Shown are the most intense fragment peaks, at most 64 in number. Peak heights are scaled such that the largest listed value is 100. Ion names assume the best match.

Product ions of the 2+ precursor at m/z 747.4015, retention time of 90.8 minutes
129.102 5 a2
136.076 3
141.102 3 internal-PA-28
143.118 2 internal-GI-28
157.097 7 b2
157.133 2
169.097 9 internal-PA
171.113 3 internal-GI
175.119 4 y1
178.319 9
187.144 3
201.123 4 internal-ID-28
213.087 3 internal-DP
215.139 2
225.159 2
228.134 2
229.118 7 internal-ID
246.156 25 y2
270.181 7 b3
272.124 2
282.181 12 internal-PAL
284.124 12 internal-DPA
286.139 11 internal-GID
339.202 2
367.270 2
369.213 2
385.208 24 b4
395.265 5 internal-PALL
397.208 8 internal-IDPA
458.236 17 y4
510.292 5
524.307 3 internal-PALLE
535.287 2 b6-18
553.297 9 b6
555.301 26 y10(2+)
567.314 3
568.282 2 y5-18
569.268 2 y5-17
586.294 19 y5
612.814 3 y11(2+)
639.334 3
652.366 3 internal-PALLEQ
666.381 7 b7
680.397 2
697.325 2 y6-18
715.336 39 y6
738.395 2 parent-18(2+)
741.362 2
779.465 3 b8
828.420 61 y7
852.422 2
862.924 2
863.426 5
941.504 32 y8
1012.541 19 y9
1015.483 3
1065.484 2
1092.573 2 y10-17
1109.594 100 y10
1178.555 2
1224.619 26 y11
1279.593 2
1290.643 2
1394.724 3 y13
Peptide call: VGIDPALLEQPDAR [99%]
Mass error: -0.1 ppm
Bonds covered: 12 of 13
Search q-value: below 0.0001
Residues the ladder does not order: P11-D12

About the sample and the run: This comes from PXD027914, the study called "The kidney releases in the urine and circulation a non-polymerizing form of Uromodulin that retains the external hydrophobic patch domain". Experimental condition: organism: Homo sapiens; method: Orbitrap Fusion Lumos, trypsin digest, EThcD. Proteins were subjected to digestion with trypsin. How were the ions fragmented? By HCD.